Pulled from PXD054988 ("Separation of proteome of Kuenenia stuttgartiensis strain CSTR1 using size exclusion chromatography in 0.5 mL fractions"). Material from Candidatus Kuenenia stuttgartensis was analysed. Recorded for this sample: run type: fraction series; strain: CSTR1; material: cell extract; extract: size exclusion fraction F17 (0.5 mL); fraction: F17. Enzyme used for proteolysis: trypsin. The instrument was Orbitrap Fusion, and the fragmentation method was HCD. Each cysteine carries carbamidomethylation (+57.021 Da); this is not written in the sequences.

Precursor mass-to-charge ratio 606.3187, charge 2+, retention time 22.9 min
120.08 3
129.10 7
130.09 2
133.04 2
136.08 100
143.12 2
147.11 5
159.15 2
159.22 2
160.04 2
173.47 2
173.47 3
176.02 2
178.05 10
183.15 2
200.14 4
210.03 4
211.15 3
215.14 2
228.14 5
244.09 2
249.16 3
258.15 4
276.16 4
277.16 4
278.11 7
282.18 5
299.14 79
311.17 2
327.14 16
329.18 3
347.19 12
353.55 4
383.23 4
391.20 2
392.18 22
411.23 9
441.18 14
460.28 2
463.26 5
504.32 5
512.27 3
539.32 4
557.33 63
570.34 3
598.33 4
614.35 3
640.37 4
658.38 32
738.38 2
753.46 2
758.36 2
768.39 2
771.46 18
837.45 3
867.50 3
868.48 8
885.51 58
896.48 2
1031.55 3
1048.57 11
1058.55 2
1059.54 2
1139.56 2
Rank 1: YYNLTPLAEK, 99%
PTMs: none
Molecular formula: C57H86N12O17
Theoretical neutral mass: 1210.6234 Da
Bonds covered: 9 of 9
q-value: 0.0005
Protein: Trehalose synthase (treT, A0A6G7GT72)
Location: 95-104
Protein's organism: Kuenenia stuttgartiensis
Peak assignments: y1-H2O at 129.10, y1-NH3 at 130.09, imm Y at 136.08, y1 at 147.11, int PL-CO at 183.15, int NL-CO at 200.14, int PL at 211.15, int LT at 215.14, int NL at 228.14, y2-H2O at 258.15, y2 at 276.16, int YN at 278.11, int PLA at 282.18, a2 at 299.14, b2 at 327.14, y3-H2O at 329.18, y3 at 347.19, int TPLA at 383.23, int YNL at 391.20, int PLAE at 411.23, b3 at 441.18, y4 at 460.28, y5-H2O at 539.32, y5 at 557.33, y6-H2O at 640.37, y6 at 658.38, y7-H2O at 753.46, y7 at 771.46, y8-H2O at 867.50, y8-NH3 at 868.48, y8 at 885.51, y9-NH3 at 1031.55, y9 at 1048.57